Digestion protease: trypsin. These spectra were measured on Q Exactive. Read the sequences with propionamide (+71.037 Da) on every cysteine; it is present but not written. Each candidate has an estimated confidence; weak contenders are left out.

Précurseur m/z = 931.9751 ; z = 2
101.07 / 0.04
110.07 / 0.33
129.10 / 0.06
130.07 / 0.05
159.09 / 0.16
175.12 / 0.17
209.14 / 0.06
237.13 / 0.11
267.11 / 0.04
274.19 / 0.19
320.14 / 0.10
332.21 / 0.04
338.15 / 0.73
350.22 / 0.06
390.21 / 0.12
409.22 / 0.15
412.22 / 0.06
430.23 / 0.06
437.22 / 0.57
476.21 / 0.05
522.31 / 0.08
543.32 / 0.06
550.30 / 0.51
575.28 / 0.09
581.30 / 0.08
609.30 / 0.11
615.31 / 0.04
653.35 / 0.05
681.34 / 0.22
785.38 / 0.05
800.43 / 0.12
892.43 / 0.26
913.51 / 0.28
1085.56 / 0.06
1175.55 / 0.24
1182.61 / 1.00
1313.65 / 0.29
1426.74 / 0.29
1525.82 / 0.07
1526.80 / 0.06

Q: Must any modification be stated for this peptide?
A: Modifications to report: none.

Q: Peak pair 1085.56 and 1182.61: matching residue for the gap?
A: For a gap of 97.05, the match is proline (P), with residue mass 97.05.

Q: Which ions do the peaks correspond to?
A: 175.12 = y1 | 800.43 = y7 | 913.51 = y8 | 1085.56 = y10 | 1182.61 = y11 | 1313.65 = y12 | 1426.74 = y13 | 1525.82 = y14 | 338.15 = b3 | 437.22 = b4 | 550.30 = b5 | 681.34 = b6 | 320.14 = b3-H2O | 409.22 = a4 | 522.31 = a5 | 653.35 = a6 | 209.14 = internal HV-CO | 237.13 = internal HV | 267.11 = internal EH | 350.22 = internal HVL | 101.07 = immonium Q | 110.07 = immonium H

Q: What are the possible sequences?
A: AEHVLMPGDIPVVQSDR [almost certain]

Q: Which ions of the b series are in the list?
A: b3, b4, b5 and b6.